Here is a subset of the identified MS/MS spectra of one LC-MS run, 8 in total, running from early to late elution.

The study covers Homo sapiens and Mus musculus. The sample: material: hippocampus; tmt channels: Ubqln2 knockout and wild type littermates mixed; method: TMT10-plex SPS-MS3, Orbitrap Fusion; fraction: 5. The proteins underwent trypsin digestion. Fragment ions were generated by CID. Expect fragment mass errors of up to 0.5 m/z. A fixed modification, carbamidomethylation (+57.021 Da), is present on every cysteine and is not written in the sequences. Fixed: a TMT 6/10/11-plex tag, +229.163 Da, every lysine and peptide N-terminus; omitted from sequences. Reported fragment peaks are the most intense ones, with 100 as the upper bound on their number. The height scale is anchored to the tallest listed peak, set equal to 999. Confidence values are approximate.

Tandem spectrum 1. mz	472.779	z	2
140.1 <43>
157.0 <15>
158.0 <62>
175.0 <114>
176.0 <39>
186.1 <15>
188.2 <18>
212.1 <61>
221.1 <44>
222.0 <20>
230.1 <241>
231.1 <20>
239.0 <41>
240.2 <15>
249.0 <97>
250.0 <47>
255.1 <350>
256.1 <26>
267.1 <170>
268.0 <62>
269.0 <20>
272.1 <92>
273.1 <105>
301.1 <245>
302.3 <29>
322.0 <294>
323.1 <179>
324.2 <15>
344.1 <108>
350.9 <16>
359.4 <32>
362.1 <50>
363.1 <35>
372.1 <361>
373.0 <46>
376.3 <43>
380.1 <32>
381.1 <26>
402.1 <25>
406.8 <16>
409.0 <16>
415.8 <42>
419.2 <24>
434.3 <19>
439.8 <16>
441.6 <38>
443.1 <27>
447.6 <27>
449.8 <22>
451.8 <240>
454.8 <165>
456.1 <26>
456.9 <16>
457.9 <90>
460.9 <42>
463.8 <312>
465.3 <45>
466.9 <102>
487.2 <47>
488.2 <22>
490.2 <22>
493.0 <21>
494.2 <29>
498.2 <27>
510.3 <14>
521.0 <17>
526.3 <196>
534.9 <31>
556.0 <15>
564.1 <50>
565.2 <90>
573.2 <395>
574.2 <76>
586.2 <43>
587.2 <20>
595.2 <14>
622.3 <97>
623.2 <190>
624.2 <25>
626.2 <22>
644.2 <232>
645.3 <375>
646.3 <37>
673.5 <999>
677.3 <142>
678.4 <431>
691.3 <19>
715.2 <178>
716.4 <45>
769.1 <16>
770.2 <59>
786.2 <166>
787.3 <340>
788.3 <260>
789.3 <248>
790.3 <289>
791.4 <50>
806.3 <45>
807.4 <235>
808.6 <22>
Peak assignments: 158.0 y(1)-NH3; 175.0 y(1); 255.1 y(2)-NH3; 272.1 y(2); 273.1 a(1); 301.1 b(1); 344.1 a(2); 372.1 b(2); 373.0 b(2) iso1; 402.1 y(3)-NH3; 419.2 y(3); 463.8 p-H2O²⁺; 526.3 b(4); 573.2 y(5); 574.2 y(5) iso1; 644.2 y(6); 673.5 b(5); 770.2 b(6)
Candidate: AAPGFPR, confident
Theoretical neutral mass: 943.5442 Da
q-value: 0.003
Species: Mus musculus

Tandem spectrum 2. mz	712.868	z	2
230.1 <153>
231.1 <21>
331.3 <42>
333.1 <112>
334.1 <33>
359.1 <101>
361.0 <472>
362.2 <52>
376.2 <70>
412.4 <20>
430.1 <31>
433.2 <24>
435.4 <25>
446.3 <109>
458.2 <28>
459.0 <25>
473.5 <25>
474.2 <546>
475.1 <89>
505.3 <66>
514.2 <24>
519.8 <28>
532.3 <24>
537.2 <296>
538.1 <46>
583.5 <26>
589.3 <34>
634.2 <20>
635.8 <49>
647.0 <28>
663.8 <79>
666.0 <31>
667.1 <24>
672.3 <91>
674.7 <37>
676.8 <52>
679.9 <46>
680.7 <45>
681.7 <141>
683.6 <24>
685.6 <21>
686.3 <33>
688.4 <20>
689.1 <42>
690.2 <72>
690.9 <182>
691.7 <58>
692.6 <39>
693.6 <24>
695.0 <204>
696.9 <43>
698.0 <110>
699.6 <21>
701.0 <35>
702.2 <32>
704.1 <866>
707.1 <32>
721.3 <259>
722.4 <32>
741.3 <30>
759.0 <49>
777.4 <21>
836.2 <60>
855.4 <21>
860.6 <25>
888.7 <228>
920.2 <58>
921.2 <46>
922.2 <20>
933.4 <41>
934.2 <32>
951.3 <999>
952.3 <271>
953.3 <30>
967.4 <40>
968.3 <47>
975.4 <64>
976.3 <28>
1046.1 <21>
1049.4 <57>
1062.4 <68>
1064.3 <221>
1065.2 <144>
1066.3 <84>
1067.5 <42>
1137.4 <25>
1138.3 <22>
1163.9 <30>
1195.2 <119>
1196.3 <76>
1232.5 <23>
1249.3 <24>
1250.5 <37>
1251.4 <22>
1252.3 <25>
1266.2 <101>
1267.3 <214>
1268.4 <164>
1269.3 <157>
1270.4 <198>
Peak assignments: 333.1 a(1); 361.0 b(1); 362.2 b(1) iso1; 446.3 a(2); 474.2 b(2); 475.1 b(2) iso1; 537.2 y(5); 538.1 y(5) iso1; 672.3 b(4); 704.1 p-H2O²⁺; 741.3 b(5)-H2O; 836.2 y(8)-H2O; 933.4 y(9)-H2O; 951.3 y(9); 952.3 y(9) iso1; 975.4 b(7); 976.3 b(7) iso1; 1062.4 b(8); 1064.3 y(10); 1065.2 y(10) iso1; 1232.5 b(10)-H2O; 1250.5 b(10); 1251.4 b(10) iso1
Candidate: MLPTSESSTSR, confident
Theoretical neutral mass: 1423.7180 Da
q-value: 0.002
Species: Mus musculus

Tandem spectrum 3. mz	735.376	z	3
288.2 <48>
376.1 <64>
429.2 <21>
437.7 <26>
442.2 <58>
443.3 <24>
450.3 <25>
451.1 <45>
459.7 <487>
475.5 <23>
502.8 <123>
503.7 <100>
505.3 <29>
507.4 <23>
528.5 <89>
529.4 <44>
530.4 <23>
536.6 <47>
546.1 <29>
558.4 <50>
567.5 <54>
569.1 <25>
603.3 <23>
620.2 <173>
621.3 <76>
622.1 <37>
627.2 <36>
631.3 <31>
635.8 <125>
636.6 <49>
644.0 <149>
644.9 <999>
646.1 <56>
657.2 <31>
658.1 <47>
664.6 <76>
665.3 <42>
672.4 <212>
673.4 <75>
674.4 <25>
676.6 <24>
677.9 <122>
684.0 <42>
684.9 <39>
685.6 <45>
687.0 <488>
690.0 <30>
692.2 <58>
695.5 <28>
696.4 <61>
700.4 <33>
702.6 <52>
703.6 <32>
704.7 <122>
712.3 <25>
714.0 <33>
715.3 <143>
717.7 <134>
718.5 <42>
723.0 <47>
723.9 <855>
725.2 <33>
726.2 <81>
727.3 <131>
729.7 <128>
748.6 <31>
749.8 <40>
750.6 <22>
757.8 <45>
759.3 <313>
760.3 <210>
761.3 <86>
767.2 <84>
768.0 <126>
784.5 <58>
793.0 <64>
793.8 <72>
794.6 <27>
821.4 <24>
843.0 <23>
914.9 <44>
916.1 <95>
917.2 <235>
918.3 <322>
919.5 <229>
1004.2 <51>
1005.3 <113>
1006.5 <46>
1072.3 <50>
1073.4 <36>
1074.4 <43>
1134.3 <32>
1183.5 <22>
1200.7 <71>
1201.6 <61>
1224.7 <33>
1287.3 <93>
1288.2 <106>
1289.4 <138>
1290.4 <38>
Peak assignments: 376.1 y(1); 459.7 y(6)²⁺; 502.8 y(7)²⁺; 505.3 y(2); 620.2 y(3); 621.3 y(3) iso1; 631.3 y(9)²⁺; 672.4 b(5); 673.4 b(5) iso1; 759.3 b(6); 767.2 y(12)²⁺; 917.2 y(6); 1287.3 b(11)
Candidate: GASQVSPSEQSPEADEK, confident
Theoretical neutral mass: 2203.1010 Da
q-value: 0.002
Species: Mus musculus

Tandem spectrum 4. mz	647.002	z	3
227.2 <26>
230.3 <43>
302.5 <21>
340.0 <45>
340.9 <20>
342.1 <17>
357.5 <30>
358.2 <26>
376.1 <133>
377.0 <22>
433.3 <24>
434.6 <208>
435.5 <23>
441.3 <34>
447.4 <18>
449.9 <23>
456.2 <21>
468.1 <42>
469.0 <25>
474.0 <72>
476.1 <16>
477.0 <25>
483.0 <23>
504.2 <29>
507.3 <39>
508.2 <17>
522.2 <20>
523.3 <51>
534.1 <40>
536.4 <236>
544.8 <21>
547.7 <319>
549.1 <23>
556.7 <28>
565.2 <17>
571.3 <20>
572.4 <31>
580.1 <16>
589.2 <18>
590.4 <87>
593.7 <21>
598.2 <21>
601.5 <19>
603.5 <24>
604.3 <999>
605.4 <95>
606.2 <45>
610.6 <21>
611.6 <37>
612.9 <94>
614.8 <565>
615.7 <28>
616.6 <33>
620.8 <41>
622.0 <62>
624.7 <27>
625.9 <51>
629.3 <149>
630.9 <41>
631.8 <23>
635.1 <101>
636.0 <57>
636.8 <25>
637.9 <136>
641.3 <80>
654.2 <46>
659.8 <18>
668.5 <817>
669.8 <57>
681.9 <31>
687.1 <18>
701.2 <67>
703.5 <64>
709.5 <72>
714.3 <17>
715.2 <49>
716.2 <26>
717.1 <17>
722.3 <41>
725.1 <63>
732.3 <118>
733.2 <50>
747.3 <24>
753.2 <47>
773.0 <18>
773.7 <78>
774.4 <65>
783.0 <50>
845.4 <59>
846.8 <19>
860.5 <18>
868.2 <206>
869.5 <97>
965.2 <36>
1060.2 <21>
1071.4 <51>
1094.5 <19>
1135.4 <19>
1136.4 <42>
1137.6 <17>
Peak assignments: 376.1 y(1); 377.0 y(1) iso1; 434.6 b(6)²⁺; 507.3 y(2); 508.2 y(2) iso1; 536.4 y(7)²⁺; 547.7 b(8)²⁺; 593.7 y(8)²⁺; 604.3 y(3); 605.4 y(3) iso1; 629.3 y(9)²⁺; 668.5 b(10)²⁺; 732.3 y(4); 753.2 b(5); 845.4 y(5); 868.2 b(6)
Candidate: EDAHADPEIQPMK, confident
Theoretical neutral mass: 1937.9923 Da
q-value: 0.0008

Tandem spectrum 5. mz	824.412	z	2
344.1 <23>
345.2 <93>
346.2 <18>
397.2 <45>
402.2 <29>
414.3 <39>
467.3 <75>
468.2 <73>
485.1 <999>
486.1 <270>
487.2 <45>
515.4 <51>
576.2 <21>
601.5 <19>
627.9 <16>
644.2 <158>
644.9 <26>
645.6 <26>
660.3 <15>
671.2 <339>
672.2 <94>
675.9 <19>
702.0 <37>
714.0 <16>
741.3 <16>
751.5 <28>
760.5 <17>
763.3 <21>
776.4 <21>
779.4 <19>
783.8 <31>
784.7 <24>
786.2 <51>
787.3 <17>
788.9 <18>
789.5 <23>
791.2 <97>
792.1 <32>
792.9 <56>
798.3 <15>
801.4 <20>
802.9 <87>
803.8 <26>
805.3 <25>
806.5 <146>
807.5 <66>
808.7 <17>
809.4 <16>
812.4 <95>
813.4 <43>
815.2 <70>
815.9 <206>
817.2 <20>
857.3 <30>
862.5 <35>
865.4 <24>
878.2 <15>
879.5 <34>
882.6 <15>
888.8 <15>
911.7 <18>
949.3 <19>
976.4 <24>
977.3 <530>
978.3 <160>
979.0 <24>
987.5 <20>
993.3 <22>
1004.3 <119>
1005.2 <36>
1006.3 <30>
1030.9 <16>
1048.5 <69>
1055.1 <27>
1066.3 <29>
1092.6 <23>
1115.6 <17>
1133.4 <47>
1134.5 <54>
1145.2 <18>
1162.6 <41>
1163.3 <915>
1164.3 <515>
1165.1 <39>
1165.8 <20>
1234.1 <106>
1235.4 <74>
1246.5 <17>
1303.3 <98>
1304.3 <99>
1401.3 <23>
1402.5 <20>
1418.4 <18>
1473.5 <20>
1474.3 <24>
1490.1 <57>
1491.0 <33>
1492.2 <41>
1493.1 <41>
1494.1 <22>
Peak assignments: 345.2 b(1); 402.2 b(2); 485.1 y(5); 486.1 y(5) iso1; 644.2 b(4); 671.2 y(7); 672.2 y(7) iso1; 763.3 a(5); 786.2 y(8); 787.3 y(8) iso1; 791.2 b(5); 792.1 b(5) iso1; 857.3 y(9); 977.3 b(7); 978.3 b(7) iso1; 1004.3 y(10); 1005.2 y(10) iso1; 1133.4 y(11); 1163.3 b(9); 1164.3 b(9) iso1; 1303.3 y(13); 1304.3 y(13) iso1; 1473.5 b(13)
Candidate: DGLEFADADAPAAR, confident
Theoretical neutral mass: 1646.8103 Da
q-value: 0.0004
Species: Mus musculus

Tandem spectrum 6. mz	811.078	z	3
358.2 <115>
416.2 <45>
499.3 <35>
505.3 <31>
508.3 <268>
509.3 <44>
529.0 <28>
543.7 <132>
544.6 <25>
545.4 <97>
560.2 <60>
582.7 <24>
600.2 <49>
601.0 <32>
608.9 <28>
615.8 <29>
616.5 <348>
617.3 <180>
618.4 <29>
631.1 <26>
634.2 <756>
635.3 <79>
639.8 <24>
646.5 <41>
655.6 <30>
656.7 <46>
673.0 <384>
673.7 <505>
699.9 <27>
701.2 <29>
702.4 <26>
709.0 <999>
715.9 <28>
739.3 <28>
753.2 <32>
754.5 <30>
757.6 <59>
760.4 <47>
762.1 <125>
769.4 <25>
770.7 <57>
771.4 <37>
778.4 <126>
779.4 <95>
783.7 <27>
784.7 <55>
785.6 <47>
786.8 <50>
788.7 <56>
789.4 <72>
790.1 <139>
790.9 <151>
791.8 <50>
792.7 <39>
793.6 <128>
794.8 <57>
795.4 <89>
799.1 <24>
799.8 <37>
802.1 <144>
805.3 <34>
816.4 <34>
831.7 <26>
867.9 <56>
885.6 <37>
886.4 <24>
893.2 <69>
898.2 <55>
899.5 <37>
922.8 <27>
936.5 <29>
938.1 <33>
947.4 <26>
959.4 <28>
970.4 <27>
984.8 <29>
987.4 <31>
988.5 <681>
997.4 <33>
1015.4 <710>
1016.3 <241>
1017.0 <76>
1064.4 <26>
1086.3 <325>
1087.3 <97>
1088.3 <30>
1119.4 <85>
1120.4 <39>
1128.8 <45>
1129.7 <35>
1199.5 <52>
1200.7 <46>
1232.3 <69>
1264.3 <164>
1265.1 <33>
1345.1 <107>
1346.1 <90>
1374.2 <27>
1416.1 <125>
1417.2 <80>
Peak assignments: 416.2 y(3); 508.3 y(9)²⁺; 543.7 y(10)²⁺; 616.5 b(10)²⁺; 673.7 b(11)²⁺; 709.0 b(12)²⁺; 778.4 b(6); 893.2 b(7); 997.4 y(9)-H2O; 1015.4 y(9); 1016.3 y(9) iso1; 1086.3 y(10); 1087.3 y(10) iso1; 1119.4 b(9); 1120.4 b(9) iso1; 1199.5 y(11)
Candidate: GTDSTSDPELIAPDTSQALQR, fairly confident
Theoretical neutral mass: 2430.2077 Da
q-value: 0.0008
Species: Mus musculus

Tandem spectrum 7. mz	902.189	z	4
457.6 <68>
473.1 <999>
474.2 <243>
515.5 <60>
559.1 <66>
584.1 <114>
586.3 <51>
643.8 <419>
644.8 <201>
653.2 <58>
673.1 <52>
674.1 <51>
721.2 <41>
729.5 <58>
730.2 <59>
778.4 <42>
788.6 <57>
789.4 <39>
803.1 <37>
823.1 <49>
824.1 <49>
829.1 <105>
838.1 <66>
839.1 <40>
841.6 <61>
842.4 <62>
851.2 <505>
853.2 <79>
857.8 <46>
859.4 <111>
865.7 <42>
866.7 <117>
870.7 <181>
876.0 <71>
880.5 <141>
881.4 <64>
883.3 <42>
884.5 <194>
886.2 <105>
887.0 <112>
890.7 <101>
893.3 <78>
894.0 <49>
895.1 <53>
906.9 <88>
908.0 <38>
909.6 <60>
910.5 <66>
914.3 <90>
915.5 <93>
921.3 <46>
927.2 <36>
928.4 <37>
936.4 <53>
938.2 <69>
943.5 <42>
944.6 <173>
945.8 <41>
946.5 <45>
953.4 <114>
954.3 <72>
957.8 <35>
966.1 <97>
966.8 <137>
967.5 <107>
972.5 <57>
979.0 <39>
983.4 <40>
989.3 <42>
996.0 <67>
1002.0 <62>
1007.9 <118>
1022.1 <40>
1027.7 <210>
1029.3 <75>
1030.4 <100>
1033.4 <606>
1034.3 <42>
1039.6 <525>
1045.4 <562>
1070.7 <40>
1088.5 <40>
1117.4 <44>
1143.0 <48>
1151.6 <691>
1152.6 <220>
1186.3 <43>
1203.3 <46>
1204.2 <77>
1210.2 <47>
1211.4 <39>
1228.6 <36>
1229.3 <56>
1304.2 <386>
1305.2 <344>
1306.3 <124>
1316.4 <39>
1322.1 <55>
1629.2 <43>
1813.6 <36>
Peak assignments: 473.1 y(2); 474.2 y(2) iso1; 586.3 y(3); 730.2 b(5); 851.2 y(14)²⁺; 866.7 b(16)²⁺; 914.3 b(7); 928.4 y(7)-H2O; 944.6 b(18)-H2O²⁺; 946.5 y(7); 953.4 b(18)²⁺; 966.8 y(17)²⁺; 1002.0 b(19)²⁺; 1029.3 b(8); 1045.4 y(8); 1151.6 y(21)²⁺; 1203.3 b(10); 1304.2 b(11); 1305.2 b(11) iso1
Candidate: AISNDALDSSTPGSEGSSPDAQEDVTGDSLPK, fairly confident
Theoretical neutral mass: 3604.7270 Da
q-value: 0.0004
Species: Mus musculus

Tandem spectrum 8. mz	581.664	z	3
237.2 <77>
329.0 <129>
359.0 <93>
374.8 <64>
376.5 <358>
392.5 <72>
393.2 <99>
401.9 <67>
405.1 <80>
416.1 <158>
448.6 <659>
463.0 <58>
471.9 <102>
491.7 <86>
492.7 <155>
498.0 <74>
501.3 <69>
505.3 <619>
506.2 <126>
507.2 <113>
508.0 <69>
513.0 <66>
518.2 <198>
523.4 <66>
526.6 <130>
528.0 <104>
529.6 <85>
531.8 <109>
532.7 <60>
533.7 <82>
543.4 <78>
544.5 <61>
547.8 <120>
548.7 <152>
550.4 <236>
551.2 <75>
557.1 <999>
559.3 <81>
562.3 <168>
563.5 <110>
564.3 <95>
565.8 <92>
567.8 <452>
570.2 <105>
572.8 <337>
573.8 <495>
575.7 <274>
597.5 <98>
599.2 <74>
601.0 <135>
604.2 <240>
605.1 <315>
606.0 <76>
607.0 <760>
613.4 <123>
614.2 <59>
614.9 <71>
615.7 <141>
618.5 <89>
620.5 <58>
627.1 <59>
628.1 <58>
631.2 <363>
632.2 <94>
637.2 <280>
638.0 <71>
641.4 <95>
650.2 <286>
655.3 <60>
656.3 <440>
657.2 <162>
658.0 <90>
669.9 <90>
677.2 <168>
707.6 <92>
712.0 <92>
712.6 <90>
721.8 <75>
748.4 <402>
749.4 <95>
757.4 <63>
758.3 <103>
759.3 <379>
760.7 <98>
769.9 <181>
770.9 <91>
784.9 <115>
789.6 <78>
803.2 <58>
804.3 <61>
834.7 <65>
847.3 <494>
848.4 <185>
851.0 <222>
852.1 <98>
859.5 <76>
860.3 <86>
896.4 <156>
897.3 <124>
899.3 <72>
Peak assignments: 405.1 y(3); 448.6 y(7)²⁺; 492.7 b(8)²⁺; 518.2 y(4); 533.7 y(9)²⁺; 557.1 b(9)²⁺; 613.4 b(10)²⁺ or y(5)-H2O; 631.2 y(5); 632.2 y(5) iso1; 669.9 b(11)²⁺; 677.2 b(5); 721.8 y(13)²⁺; 748.4 b(6); 749.4 b(6) iso1; 759.3 y(6); 784.9 b(13)²⁺; 847.3 b(7); 848.4 b(7) iso1; 896.4 y(7)
Candidate: ATGFAAVHQLLTER, confident
Theoretical neutral mass: 1741.9678 Da
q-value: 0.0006
Species: Mus musculus